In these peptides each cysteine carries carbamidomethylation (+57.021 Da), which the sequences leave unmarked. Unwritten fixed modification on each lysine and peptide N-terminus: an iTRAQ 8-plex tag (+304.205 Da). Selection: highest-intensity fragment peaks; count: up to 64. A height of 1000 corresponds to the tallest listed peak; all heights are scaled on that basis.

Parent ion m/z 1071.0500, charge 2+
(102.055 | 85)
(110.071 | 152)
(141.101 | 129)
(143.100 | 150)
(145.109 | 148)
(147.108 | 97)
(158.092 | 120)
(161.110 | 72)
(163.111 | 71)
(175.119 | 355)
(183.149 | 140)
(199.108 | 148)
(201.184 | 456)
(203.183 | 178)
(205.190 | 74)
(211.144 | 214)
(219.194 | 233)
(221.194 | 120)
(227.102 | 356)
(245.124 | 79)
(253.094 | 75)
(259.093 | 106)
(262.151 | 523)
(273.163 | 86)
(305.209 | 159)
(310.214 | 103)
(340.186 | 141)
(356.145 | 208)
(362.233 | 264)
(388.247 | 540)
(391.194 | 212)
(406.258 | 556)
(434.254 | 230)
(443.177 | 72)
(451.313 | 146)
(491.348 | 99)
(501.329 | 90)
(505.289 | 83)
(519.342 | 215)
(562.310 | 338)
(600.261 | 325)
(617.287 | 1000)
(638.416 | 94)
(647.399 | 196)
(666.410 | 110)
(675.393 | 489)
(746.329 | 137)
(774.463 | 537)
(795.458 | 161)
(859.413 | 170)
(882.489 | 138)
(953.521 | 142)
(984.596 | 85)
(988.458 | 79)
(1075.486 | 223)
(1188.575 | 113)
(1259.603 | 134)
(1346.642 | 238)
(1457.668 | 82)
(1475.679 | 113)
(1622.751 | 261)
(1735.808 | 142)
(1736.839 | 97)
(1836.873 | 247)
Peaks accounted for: 175.12 y1, 262.15 y2, 391.19 y3, 617.29 y5, 746.33 y6, 859.41 y7, 988.46 y8, 1075.49 y9, 1188.58 y10, 1259.60 y11, 1346.64 y12, 1475.68 y13, 1622.75 y14, 1735.81 y15, 406.26 b1, 519.34 b2, 666.41 b3, 795.46 b4, 882.49 b5, 953.52 b6, 158.09 y1-17, 245.12 y2-17, 600.26 y5-17, 1457.67 y13-18, 501.33 b2-18, 491.35 a2, 638.42 a3, 199.11 internal EP-28, 227.10 internal EP, 259.09 internal EE, 340.19 internal LEP, 356.15 internal EPE, 443.18 internal PEES, 102.06 Imm-E, 305.21 cleaved tag
Peptide call: TIFESALSELEPEESR
Confidence in the match: 0.99
Formula: C86[13C]7H149N22[15N]O34
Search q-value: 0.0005
Protein match: Pre-mRNA-splicing factor Syf1-like N-terminal HAT-repeats domain-containing protein (PHATRDRAFT_20135, B7FYI6)
Organism: Phaeodactylum tricornutum
Precursor neutral mass: 2140.085 Da

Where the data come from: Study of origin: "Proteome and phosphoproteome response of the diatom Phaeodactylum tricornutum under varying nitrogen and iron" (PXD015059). Source species: Phaeodactylum tricornutum. Recorded for this sample: material: cells. Digestion of the proteins employed trypsin. Source instrument: LTQ Orbitrap Velos.